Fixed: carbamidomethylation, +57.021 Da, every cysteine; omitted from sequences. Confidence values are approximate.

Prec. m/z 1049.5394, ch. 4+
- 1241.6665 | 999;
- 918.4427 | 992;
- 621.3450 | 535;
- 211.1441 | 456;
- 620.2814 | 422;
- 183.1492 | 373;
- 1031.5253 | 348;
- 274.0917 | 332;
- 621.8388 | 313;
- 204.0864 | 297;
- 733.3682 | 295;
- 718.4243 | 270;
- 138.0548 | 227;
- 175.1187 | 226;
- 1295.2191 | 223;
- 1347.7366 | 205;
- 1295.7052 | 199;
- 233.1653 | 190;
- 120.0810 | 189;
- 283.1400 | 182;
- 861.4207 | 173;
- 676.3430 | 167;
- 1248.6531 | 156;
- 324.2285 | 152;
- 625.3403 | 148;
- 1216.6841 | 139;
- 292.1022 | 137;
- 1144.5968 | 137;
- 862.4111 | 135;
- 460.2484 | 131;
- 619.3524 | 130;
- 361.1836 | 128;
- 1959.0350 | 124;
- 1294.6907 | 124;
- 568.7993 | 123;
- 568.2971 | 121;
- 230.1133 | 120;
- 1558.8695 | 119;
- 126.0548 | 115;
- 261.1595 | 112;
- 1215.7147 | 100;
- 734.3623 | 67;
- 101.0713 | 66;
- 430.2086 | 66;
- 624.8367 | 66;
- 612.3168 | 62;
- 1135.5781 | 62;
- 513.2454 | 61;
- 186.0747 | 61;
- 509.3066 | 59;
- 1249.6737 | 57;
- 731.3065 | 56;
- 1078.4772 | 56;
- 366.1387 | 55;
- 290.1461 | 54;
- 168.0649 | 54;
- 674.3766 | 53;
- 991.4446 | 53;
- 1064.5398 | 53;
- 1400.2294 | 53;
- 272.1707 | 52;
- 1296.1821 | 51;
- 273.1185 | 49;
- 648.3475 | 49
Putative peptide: FITQWGEESSGSSPLPGQFTVPHSLALVPLLGQLCVADR with an M+1 precursor [0.90]
Theoretical neutral mass: 4193.1256 Da
Share of listed intensity explained: 63%
From protein: Peptidyl-glycine alpha-amidating monooxygenase (PAM, P19021)
Order not fixed by the main ion series: F1-I2, T3-W5, S10-L15, P16-V28, Q33-L34
Matched peaks:
- 1241.6665 | 999 [y11];
- 918.4427 | 992 [y8];
- 621.3450 | 535 [y11++];
- 211.1441 | 456 [int(PL)];
- 620.2814 | 422 [y5];
- 183.1492 | 373 [int(PL-CO)];
- 1031.5253 | 348 [y9];
- 274.0917 | 332 [n/a];
- 621.8388 | 313 [n/a];
- 204.0864 | 297 [n/a];
- 733.3682 | 295 [b6];
- 718.4243 | 270 [n/a];
- 138.0548 | 227 [n/a];
- 175.1187 | 226 [y1];
- 1295.2191 | 223 [n/a];
- 1347.7366 | 205 [n/a];
- 1295.7052 | 199 [n/a];
- 233.1653 | 190 [a2];
- 120.0810 | 189 [immonium F];
- 283.1400 | 182 [int(PGQ)];
- 861.4207 | 173 [y7];
- 676.3430 | 167 [b5];
- 1248.6531 | 156 [n/a];
- 324.2285 | 152 [int(PLL)];
- 625.3403 | 148 [n/a];
- 1216.6841 | 139 [n/a];
- 292.1022 | 137 [n/a];
- 1144.5968 | 137 [y10];
- 862.4111 | 135 [b7];
- 460.2484 | 131 [y4];
- 619.3524 | 130 [int(PHSLAL)];
- 361.1836 | 128 [y3];
- 1959.0350 | 124 [n/a];
- 1294.6907 | 124 [y24++];
- 568.7993 | 123 [n/a];
- 568.2971 | 121 [n/a];
- 230.1133 | 120 [int(TQ)];
- 1558.8695 | 119 [n/a];
- 126.0548 | 115 [n/a];
- 261.1595 | 112 [b2];
- 1215.7147 | 100 [n/a];
- 734.3623 | 67 [n/a];
- 101.0713 | 66 [immonium Q];
- 430.2086 | 66 [int(PGQF)];
- 624.8367 | 66 [n/a];
- 612.3168 | 62 [n/a];
- 1135.5781 | 62 [n/a];
- 513.2454 | 61 [n/a];
- 186.0747 | 61 [n/a];
- 509.3066 | 59 [int(PLLGQ)];
- 1249.6737 | 57 [n/a];
- 731.3065 | 56 [n/a];
- 1078.4772 | 56 [b9];
- 366.1387 | 55 [n/a];
- 290.1461 | 54 [y2];
- 168.0649 | 54 [n/a];
- 674.3766 | 53 [n/a];
- 991.4446 | 53 [b8];
- 1064.5398 | 53 [n/a];
- 1400.2294 | 53 [n/a];
- 272.1707 | 52 [n/a];
- 1296.1821 | 51 [n/a];
- 273.1185 | 49 [y2-NH3];
- 648.3475 | 49 [a5]

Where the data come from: Organism: Homo sapiens. Conditions of this sample: material: cerebrospinal fluid; method: label-free nanoLC-MS/MS, Q Exactive DDA Top12. Fragmented using HCD.